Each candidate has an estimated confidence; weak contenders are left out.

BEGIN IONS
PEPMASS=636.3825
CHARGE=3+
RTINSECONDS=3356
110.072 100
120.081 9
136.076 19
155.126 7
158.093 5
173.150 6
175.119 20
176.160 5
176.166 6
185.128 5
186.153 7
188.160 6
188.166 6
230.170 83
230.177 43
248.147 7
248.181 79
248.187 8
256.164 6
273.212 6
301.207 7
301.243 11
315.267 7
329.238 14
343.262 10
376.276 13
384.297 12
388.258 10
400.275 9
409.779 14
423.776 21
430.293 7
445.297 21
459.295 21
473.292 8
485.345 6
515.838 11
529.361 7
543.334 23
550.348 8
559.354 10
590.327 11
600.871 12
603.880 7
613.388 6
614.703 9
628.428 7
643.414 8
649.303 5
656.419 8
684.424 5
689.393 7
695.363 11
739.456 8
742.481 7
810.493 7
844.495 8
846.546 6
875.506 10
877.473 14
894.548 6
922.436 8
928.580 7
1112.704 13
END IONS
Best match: (+229.16)-K(+229.16)TSAALSTVGSAISR
Confidence: confident, 99%
Monoisotopic mass: 1906.1253 Da
Bonds covered: 8 of 14
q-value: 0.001
Organism: Homo sapiens
Neutral mass: 1906.126 Da
Order not shown by the fragments: K1-S3, G10-S14
Ions assigned: 158.093: y1-NH3, 175.119: y1, 230.170: tag ion, 388.258: b3++, 423.776: b4++, 459.295: b5++, 515.838: b6++, 550.348: b7-H2O++, 559.354: b7++, 590.327: y6, 600.871: b8-H2O++, 689.393: y7, 846.546: b4, 877.473: y9

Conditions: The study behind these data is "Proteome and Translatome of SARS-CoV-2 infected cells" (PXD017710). Source species: Homo sapiens. Experimental condition: run type: fraction series; material: cells; fraction: 8. Proteolysis was carried out with trypsin. The peptide ions were fragmented by HCD; the mass spectrometer was Q Exactive HF.